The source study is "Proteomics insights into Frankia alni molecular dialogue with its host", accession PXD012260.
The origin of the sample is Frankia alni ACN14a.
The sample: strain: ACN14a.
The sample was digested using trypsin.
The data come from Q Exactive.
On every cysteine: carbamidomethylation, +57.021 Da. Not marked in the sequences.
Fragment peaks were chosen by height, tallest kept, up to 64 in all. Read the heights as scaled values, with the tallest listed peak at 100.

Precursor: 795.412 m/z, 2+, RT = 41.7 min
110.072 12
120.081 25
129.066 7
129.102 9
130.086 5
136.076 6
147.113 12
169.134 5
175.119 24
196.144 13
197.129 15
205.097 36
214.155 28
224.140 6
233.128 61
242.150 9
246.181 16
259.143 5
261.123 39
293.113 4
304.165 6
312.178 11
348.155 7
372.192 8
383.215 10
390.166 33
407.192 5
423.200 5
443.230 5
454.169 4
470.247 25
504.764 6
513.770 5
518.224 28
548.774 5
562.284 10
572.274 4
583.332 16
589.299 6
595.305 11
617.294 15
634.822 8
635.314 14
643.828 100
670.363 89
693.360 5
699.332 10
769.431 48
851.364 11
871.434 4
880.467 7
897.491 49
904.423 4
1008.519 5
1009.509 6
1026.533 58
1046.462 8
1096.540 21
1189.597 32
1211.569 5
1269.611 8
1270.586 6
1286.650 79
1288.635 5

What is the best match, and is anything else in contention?
1) FGVPYEQVSLSAHR (prob. 0.90)

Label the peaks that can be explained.
H immonium	110.072
F immonium	120.081
Y immonium	136.076
int VP-28	169.134
y1	175.119
int VP	197.129
b2	205.097
int PY-28	233.128
int PY	261.123
int YE	293.113
b3	304.165
y2	312.178
y3	383.215
int PYE	390.166
y4	470.247
y9-18^2	504.764
y9^2	513.770
int PYEQ	518.224
y5	583.332
y10^2	595.305
int PYEQV	617.294
y11-18^2	634.822
y11-17^2	635.314
y11^2	643.828
y6	670.363
y12^2	693.360
y7	769.431
y8-17	880.467
y8	897.491
y9-18	1008.519
y9-17	1009.509
y9	1026.533
y10	1189.597
y11	1286.650
Probably mixed in: QIFAEFEGHLDPQTAHGSGDVK, charge 3, m/z 795.05; its peaks: y1 147.113, b2 242.150, y2 246.181, y6 562.284, b5 589.299, y11 1096.540, y12 1211.569